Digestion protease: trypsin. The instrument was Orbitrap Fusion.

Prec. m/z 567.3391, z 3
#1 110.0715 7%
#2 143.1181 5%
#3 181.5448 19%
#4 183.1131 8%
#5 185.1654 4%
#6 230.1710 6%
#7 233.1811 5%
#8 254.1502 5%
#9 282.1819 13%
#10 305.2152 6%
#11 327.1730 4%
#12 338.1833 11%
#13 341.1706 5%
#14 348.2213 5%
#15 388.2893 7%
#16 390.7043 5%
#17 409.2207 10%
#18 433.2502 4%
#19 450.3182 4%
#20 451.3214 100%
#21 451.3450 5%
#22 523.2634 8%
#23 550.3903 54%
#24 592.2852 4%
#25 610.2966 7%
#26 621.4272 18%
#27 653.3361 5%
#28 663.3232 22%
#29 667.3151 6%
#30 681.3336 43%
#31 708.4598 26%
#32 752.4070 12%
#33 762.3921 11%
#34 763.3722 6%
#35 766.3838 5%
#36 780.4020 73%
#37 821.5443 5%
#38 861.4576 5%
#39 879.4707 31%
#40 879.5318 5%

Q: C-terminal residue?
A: Lysine (K).

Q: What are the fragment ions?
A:
451.3214  y1
550.3903  y2
621.4272  y3
708.4598  y4
821.5443  y5
338.1833  b3
409.2207  b4
523.2634  b5
610.2966  b6
681.3336  b7
341.1706  b7 2+
780.4020  b8
390.7043  b8 2+
879.4707  b9
183.1131  b2-H2O
592.2852  b6-H2O
663.3232  b7-H2O
762.3921  b8-H2O
763.3722  b8-NH3
861.4576  b9-H2O
653.3361  a7
752.4070  a8
110.0715  immonium H
305.2152  intact tag

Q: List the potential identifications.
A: LSHANSAVVLSAVK(tmtpro)
How sure: very strong, 99%

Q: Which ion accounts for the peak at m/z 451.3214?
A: The peak at m/z 451.3214 belongs to y1, i.e. the last residue (K), charge 1+.

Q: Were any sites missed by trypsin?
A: No.

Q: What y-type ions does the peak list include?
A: y1, y2, y3, y4 and y5.